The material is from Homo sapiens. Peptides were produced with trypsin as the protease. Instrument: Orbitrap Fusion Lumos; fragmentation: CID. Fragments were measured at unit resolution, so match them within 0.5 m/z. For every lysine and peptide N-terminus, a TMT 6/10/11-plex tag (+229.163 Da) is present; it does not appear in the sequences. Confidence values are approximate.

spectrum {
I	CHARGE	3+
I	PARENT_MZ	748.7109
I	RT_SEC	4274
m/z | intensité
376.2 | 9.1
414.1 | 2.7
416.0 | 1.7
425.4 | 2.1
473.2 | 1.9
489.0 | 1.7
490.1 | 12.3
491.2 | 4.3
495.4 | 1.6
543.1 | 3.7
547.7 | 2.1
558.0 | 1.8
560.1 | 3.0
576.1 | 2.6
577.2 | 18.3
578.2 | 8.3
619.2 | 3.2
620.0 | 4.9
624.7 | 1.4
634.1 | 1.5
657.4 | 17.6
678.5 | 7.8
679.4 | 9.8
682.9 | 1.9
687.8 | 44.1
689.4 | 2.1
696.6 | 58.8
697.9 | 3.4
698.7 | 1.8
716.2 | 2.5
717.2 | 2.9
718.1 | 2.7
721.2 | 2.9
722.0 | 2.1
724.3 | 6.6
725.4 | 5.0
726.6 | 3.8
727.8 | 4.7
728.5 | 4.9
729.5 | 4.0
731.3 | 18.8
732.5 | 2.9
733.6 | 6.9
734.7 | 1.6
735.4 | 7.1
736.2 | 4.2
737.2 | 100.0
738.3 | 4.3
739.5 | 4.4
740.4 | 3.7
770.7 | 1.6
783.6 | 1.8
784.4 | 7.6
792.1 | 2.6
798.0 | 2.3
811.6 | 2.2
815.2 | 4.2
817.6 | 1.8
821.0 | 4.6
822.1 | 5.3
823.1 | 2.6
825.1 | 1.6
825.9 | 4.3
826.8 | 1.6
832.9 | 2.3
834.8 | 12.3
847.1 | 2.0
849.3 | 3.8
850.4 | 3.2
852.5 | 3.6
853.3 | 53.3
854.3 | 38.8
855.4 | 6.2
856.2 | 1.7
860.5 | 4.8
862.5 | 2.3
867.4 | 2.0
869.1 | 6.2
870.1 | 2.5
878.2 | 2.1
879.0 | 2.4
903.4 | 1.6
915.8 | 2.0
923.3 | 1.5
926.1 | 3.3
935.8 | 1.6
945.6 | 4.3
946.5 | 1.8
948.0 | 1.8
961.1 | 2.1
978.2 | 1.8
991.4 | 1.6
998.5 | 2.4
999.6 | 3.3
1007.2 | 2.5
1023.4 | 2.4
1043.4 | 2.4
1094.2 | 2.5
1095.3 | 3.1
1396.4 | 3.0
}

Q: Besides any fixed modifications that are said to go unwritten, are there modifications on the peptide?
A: No, nothing to report.

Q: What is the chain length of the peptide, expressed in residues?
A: Its length is 17 residues.

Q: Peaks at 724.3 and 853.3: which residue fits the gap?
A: Gap: 129.0 | Match: glutamate (E) | Residue mass: 129.0

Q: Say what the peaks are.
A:
ion	m/z
y1 +K	376.2
y2 +N	490.1
y5 +GTS	735.4
y6 +N	849.3
y10++	619.2
y12++ +PG	696.6
b4	724.3
b5 +E	853.3
y3 or b3	577.2
y12-NH3++ or y12-H2O++	687.8
y14++ or b14++	834.8
y2 13C	491.2
y5 13C	736.2

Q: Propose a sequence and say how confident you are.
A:
1. VTFFEPGSGDENGTSNK (99%)

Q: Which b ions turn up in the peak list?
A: b4 and b5.

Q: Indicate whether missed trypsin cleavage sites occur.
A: No.